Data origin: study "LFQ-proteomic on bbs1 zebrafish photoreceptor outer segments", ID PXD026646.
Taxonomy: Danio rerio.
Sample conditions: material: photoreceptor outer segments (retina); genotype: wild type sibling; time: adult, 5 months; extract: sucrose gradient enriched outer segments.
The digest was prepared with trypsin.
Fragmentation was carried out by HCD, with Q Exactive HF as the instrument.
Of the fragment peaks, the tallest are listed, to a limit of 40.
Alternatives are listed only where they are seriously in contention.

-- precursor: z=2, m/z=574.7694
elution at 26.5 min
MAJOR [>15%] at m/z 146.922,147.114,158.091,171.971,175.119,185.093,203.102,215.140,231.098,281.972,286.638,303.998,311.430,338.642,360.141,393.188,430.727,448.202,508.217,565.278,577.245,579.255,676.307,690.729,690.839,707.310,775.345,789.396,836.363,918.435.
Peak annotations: y1 = 147.114, y4 = 448.202, y5 = 577.245, y6 = 676.307, y7 = 789.396, y8 = 918.435, b2 = 231.098, b3 = 360.141, a2 = 203.102
Putative peptide: TEELVEEGDK (confidence 0.99)
Precursor mass error: -0.2 ppm; Share of listed intensity explained: 48%; Protein's organism: Danio rerio; Precursor neutral mass: 1147.524 Da